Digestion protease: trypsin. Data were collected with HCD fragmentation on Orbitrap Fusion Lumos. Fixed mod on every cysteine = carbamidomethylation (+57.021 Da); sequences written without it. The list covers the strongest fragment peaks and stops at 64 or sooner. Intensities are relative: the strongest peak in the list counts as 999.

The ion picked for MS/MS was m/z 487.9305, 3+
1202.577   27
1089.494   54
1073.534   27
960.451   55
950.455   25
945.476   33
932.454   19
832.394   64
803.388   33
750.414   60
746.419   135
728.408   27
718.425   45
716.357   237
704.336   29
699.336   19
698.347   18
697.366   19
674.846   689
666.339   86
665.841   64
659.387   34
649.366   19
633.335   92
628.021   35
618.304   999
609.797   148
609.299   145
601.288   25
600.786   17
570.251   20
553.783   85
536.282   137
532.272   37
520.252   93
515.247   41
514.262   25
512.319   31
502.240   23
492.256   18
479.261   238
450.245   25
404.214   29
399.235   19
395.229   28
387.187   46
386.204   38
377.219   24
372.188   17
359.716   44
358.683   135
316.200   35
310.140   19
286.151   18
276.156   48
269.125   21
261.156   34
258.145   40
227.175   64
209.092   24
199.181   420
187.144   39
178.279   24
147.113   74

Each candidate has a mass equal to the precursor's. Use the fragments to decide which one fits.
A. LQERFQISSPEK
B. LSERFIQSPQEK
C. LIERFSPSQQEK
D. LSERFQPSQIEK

C, namely LIERFSPSQQEK.

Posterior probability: 99%
Peak annotations: 147.11 y1 | 199.18 a2 | 227.18 b2 | 258.15 y2-H2O | 276.16 y2 | 286.15 int(ER) | 358.68 y6^2 | 386.20 y3-H2O | 387.19 y3-NH3 | 399.24 int(IER) | 404.21 y3 | 512.32 b4 | 514.26 y4-H2O | 515.25 y4-NH3 | 520.25 int(ERFS) | 532.27 y4 | 553.78 y9^2 | 570.25 int(PSQQE) | 601.29 y5-H2O | 609.30 y10-H2O^2 | 609.80 y10-H2O^2 M+1 | 618.30 y10^2 | 659.39 b5 | 665.84 y11-H2O^2 | 666.34 y11-NH3^2 | 674.85 y11^2 | 698.35 y6-H2O | 699.34 y6-NH3 | 716.36 y6 | 718.43 a6 | 728.41 b6-H2O | 746.42 b6 | 803.39 y7 | 932.45 y8-H2O | 950.46 y8